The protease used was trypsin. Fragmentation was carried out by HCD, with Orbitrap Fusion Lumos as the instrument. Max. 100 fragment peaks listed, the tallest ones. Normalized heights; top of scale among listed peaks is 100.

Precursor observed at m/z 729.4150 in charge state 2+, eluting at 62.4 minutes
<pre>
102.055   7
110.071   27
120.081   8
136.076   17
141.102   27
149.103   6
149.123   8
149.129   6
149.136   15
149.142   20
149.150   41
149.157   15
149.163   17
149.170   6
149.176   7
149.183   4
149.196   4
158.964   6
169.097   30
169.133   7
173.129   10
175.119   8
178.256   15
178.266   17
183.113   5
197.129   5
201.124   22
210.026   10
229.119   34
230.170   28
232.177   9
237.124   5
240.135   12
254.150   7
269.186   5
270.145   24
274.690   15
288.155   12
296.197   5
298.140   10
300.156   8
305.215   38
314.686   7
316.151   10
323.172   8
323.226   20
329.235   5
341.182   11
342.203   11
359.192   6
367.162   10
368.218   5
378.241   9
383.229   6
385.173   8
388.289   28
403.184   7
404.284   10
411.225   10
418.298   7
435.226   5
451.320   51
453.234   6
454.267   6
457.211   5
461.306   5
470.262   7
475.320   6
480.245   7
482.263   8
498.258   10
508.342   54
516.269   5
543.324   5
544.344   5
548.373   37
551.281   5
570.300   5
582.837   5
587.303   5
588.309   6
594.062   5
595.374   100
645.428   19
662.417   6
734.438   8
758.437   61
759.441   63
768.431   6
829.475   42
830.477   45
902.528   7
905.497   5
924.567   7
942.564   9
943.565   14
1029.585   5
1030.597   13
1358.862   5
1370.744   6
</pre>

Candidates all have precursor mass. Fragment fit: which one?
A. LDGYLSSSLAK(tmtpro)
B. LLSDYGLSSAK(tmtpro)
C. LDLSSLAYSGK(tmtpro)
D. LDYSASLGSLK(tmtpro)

C. Looking at matched b and y ions, we get 2 for A, 2 for B, 10 for C and 2 for D.

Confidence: 99%
Fragment annotation: imm Y 136.076; a2 201.124; b2 229.119; LSS-H2O internal 270.145; LSS internal 288.155; DLS-H2O internal 298.140; tag ion 305.215; DLS internal 316.151; b3 342.203; SSLA internal 359.192; DLSS internal 403.184; b4-H2O 411.225; SLAY internal 435.226; y1 451.320; b5-H2O 498.258; y2 508.342; b5 516.269; y3 595.374; y4 758.437; y5 829.475; y5 M+1 830.477; y6 942.564; y7 1029.585